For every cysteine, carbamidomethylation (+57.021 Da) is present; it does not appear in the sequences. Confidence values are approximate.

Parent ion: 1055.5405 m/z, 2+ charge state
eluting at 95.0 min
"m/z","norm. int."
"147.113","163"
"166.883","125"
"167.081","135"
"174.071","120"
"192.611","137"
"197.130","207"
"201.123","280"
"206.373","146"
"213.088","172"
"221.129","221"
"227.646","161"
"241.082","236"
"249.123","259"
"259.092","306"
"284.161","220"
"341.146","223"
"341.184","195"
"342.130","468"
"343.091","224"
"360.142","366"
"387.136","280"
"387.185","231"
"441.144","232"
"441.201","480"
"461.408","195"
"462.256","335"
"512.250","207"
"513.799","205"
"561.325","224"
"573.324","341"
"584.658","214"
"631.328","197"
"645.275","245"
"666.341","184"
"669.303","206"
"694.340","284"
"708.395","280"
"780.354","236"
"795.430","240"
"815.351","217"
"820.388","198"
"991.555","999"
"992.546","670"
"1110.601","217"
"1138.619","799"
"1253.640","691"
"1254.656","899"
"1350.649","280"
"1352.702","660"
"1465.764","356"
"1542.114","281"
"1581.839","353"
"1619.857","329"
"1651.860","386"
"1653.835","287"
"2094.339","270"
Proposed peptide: EQ[Deamidated]TVADLVDFPVSFVESVK
Est. probability: 0.95
PTMs: deamidation on Q2; Molecular formula: C96H148N20O33; Monoisotopic mass: 2109.0518 Da; Precursor mass error: +7.0 ppm; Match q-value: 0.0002; Precursor neutral mass: 2109.066 Da; Order not shown by the fragments: E1-Q2, A5-D6, P11-V12, E16-V18
Ion assignments: 147.11 y1, 197.13 int. PV, 201.12 int. TV, 241.08 b2-H2O, 259.09 b2, 284.16 int. PVS, 342.13 b3-H2O, 360.14 b3, 387.19 int. TVAD, 441.20 b4-H2O, 462.26 y4, 561.33 y5, 645.28 b6, 708.40 y6, 795.43 y7, 991.56 y9, 1138.62 y10, 1253.64 y11, 1352.70 y12, 1651.86 y15

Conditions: Digest: trypsin. How were the ions fragmented? By HCD.